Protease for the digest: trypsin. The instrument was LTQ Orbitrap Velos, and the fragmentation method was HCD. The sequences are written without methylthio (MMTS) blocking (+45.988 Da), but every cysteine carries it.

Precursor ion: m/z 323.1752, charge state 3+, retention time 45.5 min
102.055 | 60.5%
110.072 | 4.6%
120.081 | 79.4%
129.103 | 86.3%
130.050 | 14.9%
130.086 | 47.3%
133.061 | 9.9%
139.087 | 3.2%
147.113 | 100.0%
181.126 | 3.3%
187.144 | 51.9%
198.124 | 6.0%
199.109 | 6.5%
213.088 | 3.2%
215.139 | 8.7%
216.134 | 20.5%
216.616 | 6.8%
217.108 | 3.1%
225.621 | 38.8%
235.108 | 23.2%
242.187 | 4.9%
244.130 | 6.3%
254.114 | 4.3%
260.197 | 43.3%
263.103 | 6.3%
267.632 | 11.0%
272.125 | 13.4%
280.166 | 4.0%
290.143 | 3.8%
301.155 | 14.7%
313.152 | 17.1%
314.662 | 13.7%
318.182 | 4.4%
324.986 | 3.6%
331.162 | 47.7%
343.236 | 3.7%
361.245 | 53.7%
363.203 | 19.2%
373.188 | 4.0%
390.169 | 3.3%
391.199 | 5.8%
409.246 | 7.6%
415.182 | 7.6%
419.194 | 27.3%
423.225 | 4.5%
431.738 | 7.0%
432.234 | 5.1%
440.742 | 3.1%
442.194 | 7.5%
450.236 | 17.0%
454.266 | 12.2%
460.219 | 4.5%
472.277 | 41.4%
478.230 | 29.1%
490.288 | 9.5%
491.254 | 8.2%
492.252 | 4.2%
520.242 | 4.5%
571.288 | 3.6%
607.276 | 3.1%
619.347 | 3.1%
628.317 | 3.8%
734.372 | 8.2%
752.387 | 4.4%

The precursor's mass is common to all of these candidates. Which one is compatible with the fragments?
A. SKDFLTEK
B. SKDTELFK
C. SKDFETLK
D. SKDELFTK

Selected: C, SKDFETLK. b and y ions matched to peaks: 7 for A, 5 for B, 11 for C and 5 for D.

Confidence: secure, 99%
Assignments: 102.055 [imm. E] | 120.081 [imm. F] | 129.103 [y(1)-H2O] | 130.086 [y(1)-NH3] | 147.113 [y(1)] | 181.126 [y(3) 2+] | 187.144 [internal TL-CO] | 198.124 [b(2)-H2O] | 199.109 [b(2)-NH3] | 215.139 [internal TL] | 216.134 [b(2)] | 235.108 [internal DF-CO] | 242.187 [y(2)-H2O] | 244.130 [internal KD] | 260.197 [y(2)] | 263.103 [internal DF] | 313.152 [b(3)-H2O] | 331.162 [b(3)] | 343.236 [y(3)-H2O] | 361.245 [y(3)] | 391.199 [internal KDF] | 431.738 [y(7)-H2O 2+] | 432.234 [y(7)-NH3 2+] | 440.742 [y(7) 2+] | 450.236 [a(4)] | 460.219 [b(4)-H2O] | 472.277 [y(4)-H2O] | 478.230 [b(4)] | 490.288 [y(4)] | 491.254 [internal FETL] | 520.242 [internal KDFE] | 607.276 [b(5)] | 619.347 [y(5)-H2O] | 734.372 [y(6)-H2O] | 752.387 [y(6)]